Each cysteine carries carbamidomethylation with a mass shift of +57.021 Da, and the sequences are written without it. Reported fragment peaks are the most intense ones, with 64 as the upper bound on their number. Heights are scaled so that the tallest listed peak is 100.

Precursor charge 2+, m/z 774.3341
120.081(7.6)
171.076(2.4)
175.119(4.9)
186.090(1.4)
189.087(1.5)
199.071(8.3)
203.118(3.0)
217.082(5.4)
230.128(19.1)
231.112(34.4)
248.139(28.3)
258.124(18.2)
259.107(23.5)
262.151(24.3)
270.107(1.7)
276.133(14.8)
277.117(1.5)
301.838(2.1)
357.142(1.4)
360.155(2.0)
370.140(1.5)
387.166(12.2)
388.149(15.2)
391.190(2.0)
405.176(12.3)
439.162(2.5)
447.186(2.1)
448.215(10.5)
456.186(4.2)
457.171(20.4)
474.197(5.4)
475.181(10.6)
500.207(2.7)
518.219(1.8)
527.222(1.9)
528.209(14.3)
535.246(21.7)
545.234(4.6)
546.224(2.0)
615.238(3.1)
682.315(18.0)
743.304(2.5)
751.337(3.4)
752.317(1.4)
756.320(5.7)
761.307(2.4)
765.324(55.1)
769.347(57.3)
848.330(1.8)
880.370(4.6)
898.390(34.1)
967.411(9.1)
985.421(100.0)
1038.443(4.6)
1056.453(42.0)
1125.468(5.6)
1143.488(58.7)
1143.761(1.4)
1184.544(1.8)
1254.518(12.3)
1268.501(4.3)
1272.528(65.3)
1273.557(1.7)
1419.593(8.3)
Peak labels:
120.081: imm(F)
175.119: y1
189.087: internal ES-CO
199.071: internal ES-H2O
217.082: internal ES
248.139: a2
258.124: b2-H2O
259.107: b2-NH3
262.151: y2
276.133: b2
277.117: internal FE
387.166: b3-H2O
388.149: b3-NH3
391.190: y3
405.176: b3
448.215: y4
474.197: b4-H2O
475.181: b4-NH3
518.219: y5-NH3
535.246: y5
545.234: b5-H2O
546.224: b5-NH3
682.315: y6
751.337: y7-H2O
752.317: y7-NH3
761.307: b7-H2O
765.324: precursor-H2O²⁺
769.347: y7
880.370: y8-H2O
898.390: y8
967.411: y9-H2O
985.421: y9
1038.443: y10-H2O
1056.453: y10
1143.488: y11
1254.518: y12-H2O
1268.501: b12-H2O
1272.528: y12
1419.593: y13
Top candidate: QFESASESFSGESR
Conf.: near certain, 99%
Modifications: none
Formula: C64H94N18O27
Monoisotopic mass: 1546.6536 Da
Mass error: +0.0 ppm
Matched intensity: 84%
Cleavages seen: 13 of 13
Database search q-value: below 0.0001
Protein: Nucleoporin NUP120 (SMACR_04276, A0A8S8ZYE1)
Organism: Sordaria macrospora
Measured neutral mass: 1546.654 Da
Residues the ladder does not order: none

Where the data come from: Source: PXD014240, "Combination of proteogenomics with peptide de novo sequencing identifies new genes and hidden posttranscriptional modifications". The material is from Sordaria macrospora. Recorded for this sample: strain: R19027 (wild type); genotype: wild type; genome: PRJNA391581; material: mycelium; time: 7 days; medium: BMM liquid medium; method: trypsin digestion, pH 8. Enzymatic digestion was performed using trypsin.